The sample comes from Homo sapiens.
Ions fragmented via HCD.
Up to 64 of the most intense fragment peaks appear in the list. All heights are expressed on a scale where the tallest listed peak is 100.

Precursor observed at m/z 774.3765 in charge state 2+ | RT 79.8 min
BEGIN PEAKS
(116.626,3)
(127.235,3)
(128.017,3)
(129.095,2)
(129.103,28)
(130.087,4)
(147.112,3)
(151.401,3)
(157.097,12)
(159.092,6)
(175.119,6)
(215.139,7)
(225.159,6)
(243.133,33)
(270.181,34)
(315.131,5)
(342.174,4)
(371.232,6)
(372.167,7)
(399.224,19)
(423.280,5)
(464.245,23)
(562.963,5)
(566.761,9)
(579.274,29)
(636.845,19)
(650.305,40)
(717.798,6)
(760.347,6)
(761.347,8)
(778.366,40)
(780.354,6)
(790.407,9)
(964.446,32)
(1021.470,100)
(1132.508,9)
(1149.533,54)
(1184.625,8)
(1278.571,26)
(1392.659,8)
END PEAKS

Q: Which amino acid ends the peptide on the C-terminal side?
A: R, arginine.

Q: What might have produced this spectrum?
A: (carb)-ILEQGWQADSTTR
Confidence: confident, 99%

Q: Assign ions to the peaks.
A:
* 129.103 = a1
* 157.097 = b1
* 159.092 = Imm-W
* 175.119 = y1
* 215.139 = int LE-CO
* 243.133 = int LE
* 270.181 = b2
* 315.131 = int EQG
* 371.232 = a3
* 372.167 = int QGW
* 399.224 = b3
* 464.245 = y4
* 566.761 = y10-NH3++
* 579.274 = y5
* 650.305 = y6
* 761.347 = y7-NH3
* 778.366 = y7
* 964.446 = y8
* 1021.470 = y9
* 1132.508 = y10-NH3
* 1149.533 = y10
* 1278.571 = y11